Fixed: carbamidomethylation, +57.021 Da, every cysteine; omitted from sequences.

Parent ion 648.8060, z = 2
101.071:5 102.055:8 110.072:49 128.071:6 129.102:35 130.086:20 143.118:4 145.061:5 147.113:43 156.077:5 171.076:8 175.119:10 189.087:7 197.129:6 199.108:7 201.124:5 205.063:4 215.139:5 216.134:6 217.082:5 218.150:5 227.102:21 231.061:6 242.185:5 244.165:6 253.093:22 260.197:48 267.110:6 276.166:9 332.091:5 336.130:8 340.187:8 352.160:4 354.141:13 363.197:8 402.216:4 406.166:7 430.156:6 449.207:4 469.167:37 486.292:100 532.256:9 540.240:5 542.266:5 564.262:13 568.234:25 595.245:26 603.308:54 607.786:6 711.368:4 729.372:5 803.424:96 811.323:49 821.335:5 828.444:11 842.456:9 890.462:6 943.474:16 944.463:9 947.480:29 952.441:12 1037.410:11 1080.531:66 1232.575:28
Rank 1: SEHDVQDPELK
Probability correct: 0.99
Theoretical neutral mass: 1295.5994 Da; Mass error: -1.5 ppm; Intensity explained: 61%; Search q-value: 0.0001; Protein match: Novel protein similar to human proliferation-associated 2G4 protein (PA2G4) (pa2g4a, Q8AW82); Species: Danio rerio; Measured neutral mass: 1295.597 Da; Stretches of unproven order: S1-E2, Q6-D7, P8-E9
Explained peaks: [(101.071, "Imm-Q"), (102.055, "Imm-E"), (110.072, "Imm-H"), (129.102, "y1-H2O"), (130.086, "y1-NH3"), (147.113, "y1"), (189.087, "a2"), (199.108, "internal-PE-CO"), (217.082, "b2"), (227.102, "internal-PE"), (242.185, "y2-H2O"), (253.093, "internal-HD"), (260.197, "y2"), (267.110, "internal-EH"), (336.130, "b3-H2O"), (340.187, "internal-PEL"), (352.160, "internal-HDV"), (354.141, "b3"), (406.166, "b7²⁺"), (469.167, "b4"), (486.292, "y4"), (532.256, "y9-NH3²⁺"), (540.240, "a5"), (568.234, "b5"), (711.368, "y6-H2O"), (729.372, "y6"), (811.323, "b7"), (828.444, "y7"), (943.474, "y8"), (1037.410, "b9"), (1080.531, "y9")]

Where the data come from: The sample derives from Danio rerio. Sample details: material: larval heads. Peptides were generated by digestion with trypsin. Mass spectrometer: Q Exactive. Peaks come from MaxQuant's processed lists, in which most multiply charged fragments are given as 1+.